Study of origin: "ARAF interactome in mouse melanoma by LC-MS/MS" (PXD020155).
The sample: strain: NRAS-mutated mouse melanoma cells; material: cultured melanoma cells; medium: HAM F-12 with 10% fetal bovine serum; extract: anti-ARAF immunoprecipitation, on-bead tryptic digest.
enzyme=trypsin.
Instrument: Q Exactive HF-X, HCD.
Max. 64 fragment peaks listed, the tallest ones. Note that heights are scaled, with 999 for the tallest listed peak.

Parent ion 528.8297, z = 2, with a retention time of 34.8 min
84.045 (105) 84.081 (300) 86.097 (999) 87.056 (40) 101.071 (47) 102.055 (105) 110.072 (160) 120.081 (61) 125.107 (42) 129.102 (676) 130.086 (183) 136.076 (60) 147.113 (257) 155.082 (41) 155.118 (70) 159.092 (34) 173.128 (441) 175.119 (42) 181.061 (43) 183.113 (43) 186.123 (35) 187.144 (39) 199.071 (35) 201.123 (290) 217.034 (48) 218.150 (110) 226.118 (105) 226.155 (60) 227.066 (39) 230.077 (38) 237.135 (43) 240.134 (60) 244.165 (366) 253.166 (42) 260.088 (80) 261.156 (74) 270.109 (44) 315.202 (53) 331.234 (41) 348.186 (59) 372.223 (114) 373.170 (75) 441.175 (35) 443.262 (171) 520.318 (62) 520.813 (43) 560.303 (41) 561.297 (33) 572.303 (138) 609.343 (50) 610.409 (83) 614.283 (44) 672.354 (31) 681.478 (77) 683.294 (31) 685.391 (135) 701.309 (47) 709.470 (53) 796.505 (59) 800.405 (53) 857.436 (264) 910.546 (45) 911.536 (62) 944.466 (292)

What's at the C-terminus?
It is lysine (K).

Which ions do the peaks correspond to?
y1 +K at 147.113 | y2 +N at 261.156 | y3 +S at 348.186 | y5 +NV at 561.297 | b5 at 610.409 | b6 +V at 709.470 | b7 +S at 796.505 | b8 +N at 910.546 | y1-18 at 129.102 | y1-17 at 130.086 | b2-17 at 253.166 | a6 at 681.478 | precursor-17(2+) at 520.318 | immonium K-17 at 84.081 | immonium L/I at 86.097 | immonium N at 87.056

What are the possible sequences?
LRILNVSNK [99%]
Apparently also in the isolation window: LSGDLEAGAPK/2 at m/z 529.28, with b2 at 201.123 | y2 at 244.165 | y3 at 315.202 | y4 at 372.223 | b4 at 373.170 | y5 at 443.262 | y6 at 572.303 | y7 at 685.391 | y9 at 857.436 | y10 at 944.466